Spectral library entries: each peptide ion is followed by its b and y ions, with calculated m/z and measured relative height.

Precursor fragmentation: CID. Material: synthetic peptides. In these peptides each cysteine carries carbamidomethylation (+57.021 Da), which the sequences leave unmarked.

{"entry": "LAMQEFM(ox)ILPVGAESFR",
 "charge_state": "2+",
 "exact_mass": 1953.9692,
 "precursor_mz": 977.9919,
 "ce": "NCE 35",
 "Mz": [409.219, 538.262, 573.270, 609.299, 666.321, 720.339, 765.389, 820.411, 862.442, 867.374, 885.931, 980.458, 1088.610, 1093.542, 1235.645, 1289.663, 1382.714, 1417.722, 1511.756, 1546.764],
 "rel_int": [4.0, 4.0, 2.0, 2.0, 17.0, 2.0, 3.0, 3.0, 100.0, 4.0, 4.0, 3.0, 9.0, 33.0, 7.0, 7.0, 7.0, 2.0, 3.0, 2.0],
 "ion": ["y3", "y4", "b5", "y5", "y6", "b6", "y7", "y14++", "y8", "b7", "y15++", "b8", "y10", "b9", "y11", "b11", "y12", "b13", "y13", "b14"]}

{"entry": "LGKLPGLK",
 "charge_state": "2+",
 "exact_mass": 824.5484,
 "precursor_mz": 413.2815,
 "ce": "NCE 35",
 "Mz": [147.113, 171.113, 260.197, 264.181, 299.208, 317.218, 328.229, 340.229, 356.739, 509.345, 527.355, 566.366, 655.450, 679.450, 712.472],
 "rel_int": [17.0, 13.0, 8.0, 1.0, 26.0, 11.0, 73.0, 2.0, 100.0, 16.0, 70.0, 8.0, 44.0, 37.0, 50.0],
 "ion": ["y1", "b2", "y2", "y5++", "b3", "y3", "y6++", "b7++", "y7++", "b5", "y5", "b6", "y6", "b7", "y7"]}

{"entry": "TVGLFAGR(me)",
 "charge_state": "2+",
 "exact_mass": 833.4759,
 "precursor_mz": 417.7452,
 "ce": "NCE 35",
 "Mz": [189.135, 201.123, 246.156, 258.145, 317.193, 317.687, 367.221, 371.229, 464.262, 518.297, 577.346, 589.334, 634.367],
 "rel_int": [2.0, 33.0, 3.0, 4.0, 8.0, 2.0, 1.0, 16.0, 30.0, 3.0, 3.0, 1.0, 100.0],
 "ion": ["y1", "b2", "y2", "b3", "y3", "y6++", "y7++", "b4", "y4", "b5", "y5", "b6", "y6"]}

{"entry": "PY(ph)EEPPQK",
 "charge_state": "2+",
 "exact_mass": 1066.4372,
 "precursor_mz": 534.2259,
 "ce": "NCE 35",
 "Mz": [275.171, 341.090, 372.224, 469.277, 470.132, 485.700, 598.320, 599.175, 696.228, 727.362, 793.280, 921.339, 970.392],
 "rel_int": [2.0, 26.0, 6.0, 100.0, 33.0, 2.0, 6.0, 100.0, 18.0, 12.0, 3.0, 18.0, 6.0],
 "ion": ["y2", "b2", "y3", "y4", "b3", "y7++", "y5", "b4", "b5", "y6", "b6", "b7", "y7"]}

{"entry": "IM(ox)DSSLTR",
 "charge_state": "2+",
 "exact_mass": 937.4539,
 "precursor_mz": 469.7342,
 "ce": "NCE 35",
 "Mz": [175.119, 261.127, 276.167, 376.154, 389.251, 413.192, 463.186, 476.283, 550.218, 563.315, 663.302, 678.342, 764.349, 825.377],
 "rel_int": [6.0, 12.0, 5.0, 8.0, 3.0, 21.0, 6.0, 6.0, 2.0, 13.0, 2.0, 100.0, 1.0, 14.0],
 "ion": ["y1", "b2", "y2", "b3", "y3", "y7++", "b4", "y4", "b5", "y5", "b6", "y6", "b7", "y7"]}

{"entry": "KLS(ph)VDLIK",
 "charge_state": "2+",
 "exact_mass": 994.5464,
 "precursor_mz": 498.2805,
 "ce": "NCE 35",
 "Mz": [147.113, 242.186, 244.658, 260.197, 294.192, 312.144, 368.686, 373.281, 377.691, 409.185, 425.228, 434.233, 488.308, 508.253, 587.376, 623.280, 736.364, 754.375, 849.448, 867.459],
 "rel_int": [21.0, 47.0, 2.0, 20.0, 6.0, 5.0, 2.0, 100.0, 4.0, 11.0, 3.0, 9.0, 50.0, 7.0, 51.0, 59.0, 29.0, 39.0, 64.0, 26.0],
 "ion": ["y1", "b2", "y4++", "y2", "y5++", "b5++", "b6++", "y3", "y6++", "b3", "b7++", "y7++", "y4", "b4", "y5", "b5", "b6", "y6", "b7", "y7"]}

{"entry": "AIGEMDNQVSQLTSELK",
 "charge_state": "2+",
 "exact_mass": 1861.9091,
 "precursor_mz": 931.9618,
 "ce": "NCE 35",
 "Mz": [371.193, 389.239, 476.271, 502.233, 577.319, 617.260, 690.403, 731.303, 746.869, 811.391, 818.462, 839.901, 859.361, 896.443, 905.494, 958.430, 1004.562, 1045.462, 1132.621, 1173.521, 1246.664, 1286.604, 1361.691, 1387.652, 1474.684, 1492.731, 1603.727, 1678.795, 1716.811],
 "rel_int": [5.0, 5.0, 19.0, 2.0, 27.0, 6.0, 25.0, 4.0, 3.0, 3.0, 15.0, 29.0, 10.0, 4.0, 100.0, 17.0, 41.0, 4.0, 14.0, 7.0, 20.0, 11.0, 21.0, 8.0, 3.0, 14.0, 4.0, 3.0, 3.0],
 "ion": ["b4", "y3", "y4", "b5", "y5", "b6", "y6", "b7", "y13++", "y14++", "y7", "y15++", "b8", "y16++", "y8", "b9", "y9", "b10", "y10", "b11", "y11", "b12", "y12", "b13", "b14", "y13", "b15", "y15", "b16"]}

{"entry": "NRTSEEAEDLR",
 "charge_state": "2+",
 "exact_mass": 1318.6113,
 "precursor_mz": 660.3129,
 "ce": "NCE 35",
 "Mz": [271.151, 288.203, 403.230, 588.274, 603.310, 717.316, 732.352, 788.353, 917.396, 948.427, 1032.423, 1049.475, 1145.507],
 "rel_int": [5.0, 63.0, 3.0, 5.0, 7.0, 5.0, 5.0, 1.0, 5.0, 2.0, 100.0, 4.0, 3.0],
 "ion": ["b2", "y2", "y3", "b5", "y5", "b6", "y6", "b7", "b8", "y8", "b9", "y9", "b10"]}

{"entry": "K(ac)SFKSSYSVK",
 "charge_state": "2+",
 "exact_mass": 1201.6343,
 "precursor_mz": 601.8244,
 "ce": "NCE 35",
 "Mz": [246.181, 258.145, 310.674, 333.213, 354.190, 399.721, 405.213, 435.721, 473.256, 479.237, 496.277, 516.772, 528.772, 533.308, 583.309, 620.340, 670.341, 707.372, 798.436, 870.436, 945.504, 957.468, 1032.536, 1056.536],
 "rel_int": [9.0, 14.0, 7.0, 12.0, 3.0, 3.0, 15.0, 1.0, 13.0, 12.0, 12.0, 21.0, 10.0, 6.0, 100.0, 31.0, 45.0, 5.0, 26.0, 17.0, 61.0, 23.0, 16.0, 71.0],
 "ion": ["y2", "b2", "b5++", "y3", "b6++", "y7++", "b3", "b7++", "y8++", "b8++", "y4", "y9++", "b9++", "b4", "y5", "b5", "y6", "b6", "y7", "b7", "y8", "b8", "y9", "b9"]}

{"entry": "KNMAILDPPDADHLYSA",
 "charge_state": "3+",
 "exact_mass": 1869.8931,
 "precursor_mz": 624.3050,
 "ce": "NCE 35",
 "Mz": [177.087, 336.199, 340.150, 374.186, 393.713, 442.239, 445.223, 490.765, 494.722, 543.249, 548.279, 558.307, 583.797, 590.293, 600.762, 657.304, 671.391, 705.320, 709.840, 713.846, 766.382, 776.357, 786.418, 814.885, 847.914, 871.906, 883.471, 891.384, 988.437, 1085.490],
 "rel_int": [1.0, 1.0, 2.0, 1.0, 2.0, 8.0, 1.0, 1.0, 3.0, 71.0, 1.0, 12.0, 2.0, 1.0, 15.0, 6.0, 8.0, 2.0, 2.0, 2.0, 5.0, 2.0, 55.0, 2.0, 100.0, 2.0, 3.0, 30.0, 7.0, 4.0],
 "ion": ["y2", "b6++", "y3", "b3", "b7++", "b8++", "b4", "b9++", "y9++", "y10++", "b10++", "b5", "b11++", "y5", "y11++", "y12++", "b6", "y6", "b13++", "y13++", "b14++", "y7", "b7", "y15++", "b15++", "y16++", "b8", "y8", "y9", "y10"]}

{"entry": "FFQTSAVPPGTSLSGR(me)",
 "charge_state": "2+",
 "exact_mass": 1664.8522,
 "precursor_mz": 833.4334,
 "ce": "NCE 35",
 "Mz": [611.282, 682.320, 686.365, 781.388, 788.426, 885.479, 984.547, 1055.584, 1142.616, 1243.664],
 "rel_int": [1.0, 6.0, 1.0, 39.0, 2.0, 100.0, 10.0, 4.0, 1.0, 1.0],
 "ion": ["b5", "b6", "y14++", "b7", "y8", "y9", "y10", "y11", "y12", "y13"]}

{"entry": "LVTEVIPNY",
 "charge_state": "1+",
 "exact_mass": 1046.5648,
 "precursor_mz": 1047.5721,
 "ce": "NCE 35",
 "Mz": [393.177, 443.250, 506.261, 542.318, 605.329, 655.403, 734.372, 752.455, 835.420, 866.498],
 "rel_int": [13.0, 9.0, 12.0, 31.0, 1.0, 100.0, 1.0, 2.0, 2.0, 6.0],
 "ion": ["y3", "b4", "y4", "b5", "y5", "b6", "y6", "b7", "y7", "b8"]}

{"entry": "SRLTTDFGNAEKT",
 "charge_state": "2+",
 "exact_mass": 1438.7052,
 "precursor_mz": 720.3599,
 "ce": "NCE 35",
 "Mz": [244.140, 248.160, 357.224, 377.203, 439.722, 441.204, 448.240, 458.272, 496.743, 532.262, 542.251, 559.320, 562.283, 596.783, 598.793, 619.305, 660.831, 674.347, 676.844, 766.373, 821.415, 878.437, 881.400, 982.448, 992.480, 1063.517, 1083.495, 1192.559, 1196.579, 1320.654],
 "rel_int": [2.0, 6.0, 2.0, 4.0, 2.0, 1.0, 3.0, 4.0, 1.0, 15.0, 1.0, 5.0, 2.0, 6.0, 12.0, 13.0, 34.0, 84.0, 7.0, 58.0, 17.0, 8.0, 3.0, 2.0, 20.0, 31.0, 2.0, 100.0, 4.0, 2.0],
 "ion": ["b2", "y2", "b3", "y3", "b8++", "y8++", "y4", "b4", "b9++", "b10++", "y10++", "b5", "y5", "b11++", "y11++", "y6", "b12++", "b6", "y12++", "y7", "b7", "b8", "y8", "y9", "b9", "b10", "y10", "b11", "y11", "b12"]}

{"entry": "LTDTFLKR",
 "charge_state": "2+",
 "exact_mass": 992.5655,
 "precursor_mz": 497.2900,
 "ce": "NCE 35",
 "Mz": [175.119, 215.139, 282.187, 303.214, 330.166, 332.711, 390.224, 416.298, 431.214, 440.748, 563.366, 578.282, 664.414, 691.366, 779.441, 819.461, 880.489],
 "rel_int": [13.0, 19.0, 2.0, 13.0, 7.0, 22.0, 63.0, 26.0, 18.0, 98.0, 34.0, 5.0, 48.0, 5.0, 100.0, 2.0, 16.0],
 "ion": ["y1", "b2", "y4++", "y2", "b3", "y5++", "y6++", "y3", "b4", "y7++", "y4", "b5", "y5", "b6", "y6", "b7", "y7"]}